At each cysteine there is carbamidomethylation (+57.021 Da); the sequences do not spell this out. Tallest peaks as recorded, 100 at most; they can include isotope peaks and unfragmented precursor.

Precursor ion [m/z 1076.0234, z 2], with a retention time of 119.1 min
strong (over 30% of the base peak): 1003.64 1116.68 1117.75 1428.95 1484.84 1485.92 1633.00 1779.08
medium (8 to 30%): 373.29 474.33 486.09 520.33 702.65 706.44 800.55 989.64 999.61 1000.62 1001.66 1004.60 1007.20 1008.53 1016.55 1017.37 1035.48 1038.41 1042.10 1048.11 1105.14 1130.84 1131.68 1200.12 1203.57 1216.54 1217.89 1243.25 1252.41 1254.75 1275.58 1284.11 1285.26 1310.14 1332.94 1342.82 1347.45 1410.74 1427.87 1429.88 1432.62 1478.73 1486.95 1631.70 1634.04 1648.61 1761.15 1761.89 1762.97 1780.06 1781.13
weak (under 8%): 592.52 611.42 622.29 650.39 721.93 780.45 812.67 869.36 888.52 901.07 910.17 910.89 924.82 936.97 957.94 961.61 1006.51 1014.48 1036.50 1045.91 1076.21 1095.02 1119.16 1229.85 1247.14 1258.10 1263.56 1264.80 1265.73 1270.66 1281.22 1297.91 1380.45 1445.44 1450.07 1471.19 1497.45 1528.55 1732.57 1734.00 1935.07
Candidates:
- EGFWFGPTIIDWSEIPEK (confidence 99%)
Modified residues: none; Formula: C104H143N21O29; Calculated monoisotopic mass: 2150.0361 Da; Precursor mass error: -1.8 ppm; Backbone bonds with an ion: 9 of 17; Organism: Mesomycoplasma hyopneumoniae; Order not fixed by the main ion series: E1-W4, P7-T8, S13-I15, P16-K18
Ions assigned: 1484.84 y(13) | 1485.92 y(13) M+1 | 1116.68 y(9) | 1003.64 y(8) | 1779.08 b(15) | 1780.06 b(15) M+1 | 1035.48 b(9) | 1427.87 y(12) | 373.29 y(3) | 1631.70 y(14) | 702.65 y(6) | 1004.60 y(8) M+1 | 706.44 b(6)-H2O | 1410.74 y(12)-NH3 | 520.33 b(4) | 888.52 y(7) | 1229.85 y(10) | 1036.50 b(9) M+1 | 650.39 b(5)-NH3 | 1263.56 b(11)

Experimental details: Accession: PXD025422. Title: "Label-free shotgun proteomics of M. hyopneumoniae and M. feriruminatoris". The study's record names Mesomycoplasma hyopneumoniae 232 and Mycoplasma feriruminatoris. Experimental condition: strain: 232; material: cells; medium: Hayflick medium without glucose with 0.5% sodium pyruvate; time: 48 h growth. Digestion: trypsin. Spectra were acquired by CID fragmentation; the instrument was LTQ Orbitrap Velos. MS2 resolution: low (0.5 m/z tolerance).